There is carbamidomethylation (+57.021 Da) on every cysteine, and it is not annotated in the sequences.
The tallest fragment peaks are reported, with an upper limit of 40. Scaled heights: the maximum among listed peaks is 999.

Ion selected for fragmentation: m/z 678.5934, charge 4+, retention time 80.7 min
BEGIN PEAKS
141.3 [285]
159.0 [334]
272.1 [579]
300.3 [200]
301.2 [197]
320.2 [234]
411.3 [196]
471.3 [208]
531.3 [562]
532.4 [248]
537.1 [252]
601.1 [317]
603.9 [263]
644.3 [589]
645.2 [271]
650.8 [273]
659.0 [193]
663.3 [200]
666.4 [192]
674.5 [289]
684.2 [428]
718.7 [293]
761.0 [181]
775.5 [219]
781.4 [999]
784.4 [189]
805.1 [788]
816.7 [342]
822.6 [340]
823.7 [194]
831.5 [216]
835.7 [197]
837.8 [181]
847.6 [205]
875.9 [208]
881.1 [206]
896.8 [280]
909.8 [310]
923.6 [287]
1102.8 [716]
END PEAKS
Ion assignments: 159.0 is immonium W, 272.1 is a(2), 300.3 is b(2), 531.3 is y(4), 532.4 is y(4) M+1, 644.3 is y(5), 645.2 is y(5) M+1, 666.4 is a(6), 674.5 is p-H2O⁴⁺, 781.4 is y(19)³⁺, 805.1 is y(20)³⁺, 816.7 is y(13)²⁺, 909.8 is y(14)²⁺, 1102.8 is y(18)²⁺
Putative peptide: LWAHDATVWTGRDEDKWLGWLR
Estimated confidence: strong, 90%
Modifications: none; Molecular formula: C126H179N35O33; Precursor error: +1.5 ppm; Intensity explained: 51%; Backbone bonds with an ion: 7 of 21; Order not fixed by the main ion series: L1-W2, D5-V8, T10-W17, G19-R22

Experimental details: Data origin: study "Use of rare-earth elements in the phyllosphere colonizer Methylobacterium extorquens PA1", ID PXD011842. Taxonomy: Methylorubrum extorquens PA1. Sample details: strain: PA1; material: bacterial cells. Digestion enzyme: trypsin. Acquisition: HCD on Orbitrap Fusion. Fragment tolerance: 0.5 m/z.